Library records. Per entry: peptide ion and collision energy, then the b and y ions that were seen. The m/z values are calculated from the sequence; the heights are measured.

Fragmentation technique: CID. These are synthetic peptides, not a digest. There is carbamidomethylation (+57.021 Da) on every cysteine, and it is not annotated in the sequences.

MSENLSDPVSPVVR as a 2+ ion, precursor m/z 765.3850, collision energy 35
[274.187:13] [y2]
[348.122:16] [b3]
[373.256:9] [y3]
[377.235:2] [y7²⁺]
[462.165:38] [b4]
[470.309:420] [y4]
[478.264:8] [y9²⁺]
[557.341:543] [y5]
[575.249:261] [b5]
[591.828:16] [y11²⁺]
[656.349:71] [y12²⁺]
[656.409:71] [y6]
[662.281:118] [b6]
[699.865:51] [y13²⁺]
[753.462:999] [y7]
[777.308:268] [b7]
[868.489:405] [y8]
[874.361:3] [b8]
[955.521:839] [y9]
[973.430:260] [b9]
[1060.462:227] [b10]
[1068.605:87] [y10]
[1157.514:5] [b11]
[1182.648:80] [y11]
[1256.583:28] [b12]
[1311.690:9] [y12]
[1355.651:82] [b13]
[1398.722:1] [y13]

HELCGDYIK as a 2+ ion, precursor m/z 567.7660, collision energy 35
[260.197:33] [y2]
[267.109:328] [b2]
[269.647:1] [y4²⁺]
[270.615:2] [b4²⁺]
[298.158:1] [y5²⁺]
[299.126:1] [b5²⁺]
[356.640:5] [b6²⁺]
[378.173:7] [y6²⁺]
[380.193:50] [b3]
[423.260:300] [y3]
[438.171:8] [b7²⁺]
[499.237:5] [y8²⁺]
[538.287:25] [y4]
[540.224:61] [b4]
[595.309:90] [y5]
[597.245:12] [b5]
[712.272:473] [b6]
[755.339:245] [y6]
[868.423:999] [y7]
[875.335:294] [b7]
[988.419:336] [b8]
[997.466:436] [y8]

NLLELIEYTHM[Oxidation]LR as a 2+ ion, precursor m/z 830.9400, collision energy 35
[288.203:36] [y2]
[341.218:165] [b3]
[418.708:4] [y6²⁺]
[435.238:110] [y3]
[470.261:238] [b4]
[483.229:8] [y7²⁺]
[539.771:18] [y8²⁺]
[572.297:293] [y4]
[583.345:286] [b5]
[596.313:67] [y9²⁺]
[660.834:107] [y10²⁺]
[673.345:337] [y5]
[696.429:158] [b6]
[717.376:398] [y11²⁺]
[743.884:5] [b12²⁺]
[773.919:178] [y12²⁺]
[825.472:3] [b7]
[836.408:84] [y6]
[965.451:999] [y7]
[988.535:59] [b8]
[1078.535:684] [y8]
[1089.583:80] [b9]
[1191.619:392] [y9]
[1226.642:75] [b10]
[1320.662:271] [y10]
[1373.677:72] [b11]
[1433.746:85] [y11]
[1486.761:91] [b12]

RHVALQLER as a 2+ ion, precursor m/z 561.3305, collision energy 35
[175.119:267] [y1]
[273.156:8] [y4²⁺]
[289.182:20] [b5²⁺]
[294.167:79] [b2]
[304.162:16] [y2]
[353.211:123] [b6²⁺]
[365.216:51] [y6²⁺]
[393.236:84] [b3]
[409.753:73] [b7²⁺]
[417.246:70] [y3]
[464.273:168] [b4]
[474.275:57] [b8²⁺]
[483.280:274] [y8²⁺]
[545.304:134] [y4]
[577.357:122] [b5]
[658.388:68] [y5]
[705.415:283] [b6]
[729.425:228] [y6]
[818.500:191] [b7]
[828.494:321] [y7]
[947.542:840] [b8]
[965.553:999] [y8]

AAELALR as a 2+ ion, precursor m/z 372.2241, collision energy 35
[143.081:446] [b2]
[175.119:197] [y1]
[236.666:1] [y4²⁺]
[272.124:305] [b3]
[288.203:253] [y2]
[301.187:261] [y5²⁺]
[336.706:85] [y6²⁺]
[359.240:610] [y3]
[385.208:223] [b4]
[456.245:160] [b5]
[472.324:648] [y4]
[569.329:63] [b6]
[601.367:999] [y5]
[672.404:37] [y6]

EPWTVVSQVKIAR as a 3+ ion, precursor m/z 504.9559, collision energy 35
[175.119:24] [y1]
[180.124:2] [y3²⁺]
[227.103:18] [b2]
[244.171:56] [y4²⁺]
[246.156:34] [y2]
[293.705:23] [y5²⁺]
[357.735:94] [y6²⁺]
[359.240:65] [y3]
[401.251:711] [y7²⁺]
[413.182:26] [b3]
[450.785:999] [y8²⁺]
[487.335:211] [y4]
[500.319:63] [y9²⁺]
[514.230:20] [b4]
[550.843:406] [y10²⁺]
[586.404:19] [y5]
[613.298:9] [b5]
[634.356:60] [b11²⁺]
[643.883:411] [y11²⁺]
[669.874:9] [b12²⁺]
[692.409:14] [y12²⁺]
[712.366:7] [b6]
[714.462:24] [y6]
[799.398:6] [b7]
[801.494:28] [y7]
[900.562:3] [y8]
[1026.526:2] [b9]
[1100.679:1] [y10]
[1154.620:1] [b10]